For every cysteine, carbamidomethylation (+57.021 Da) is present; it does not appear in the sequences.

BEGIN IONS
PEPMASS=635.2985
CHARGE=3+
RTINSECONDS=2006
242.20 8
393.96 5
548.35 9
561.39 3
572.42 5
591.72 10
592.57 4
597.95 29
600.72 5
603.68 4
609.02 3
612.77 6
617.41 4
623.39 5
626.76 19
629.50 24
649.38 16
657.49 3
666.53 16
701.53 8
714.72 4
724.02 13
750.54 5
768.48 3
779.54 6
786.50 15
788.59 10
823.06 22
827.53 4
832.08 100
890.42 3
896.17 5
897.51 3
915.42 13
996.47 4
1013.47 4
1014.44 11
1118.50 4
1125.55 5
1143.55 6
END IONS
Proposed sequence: LKSEDGMEVEHTGTQSR - almost certain
Modifications: none
Monoisotopic mass: 1902.8742 Da
Precursor mass error: -0.3 ppm
Explained intensity: 76%
Backbone bonds with an ion: 11 of 16
Order taken from the database: G6-M7, G13-R17
Ions assigned:
242.20: b2
393.96: y7++
548.35: y5
572.42: y10++
591.72: y16-H2O+++
597.95: y16+++
649.38: y6
657.49: y12-H2O++
666.53: y12++
724.02: y13++
768.48: y7-H2O
779.54: y14-H2O++
786.50: y7
788.59: y14++
823.06: y15-H2O++
832.08: y15++
890.42: b8
896.17: y16++
897.51: y8-H2O
915.42: y8
996.47: y9-H2O
1014.44: y9
1118.50: b10
1125.55: y10-H2O
1143.55: y10

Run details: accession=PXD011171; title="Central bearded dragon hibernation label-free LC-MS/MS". Sampled organism(s): Pogona vitticeps. Protein digestion was performed with trypsin. Acquisition was done on Orbitrap Fusion Lumos. The fragment scans are low resolution (about ±0.5 m/z).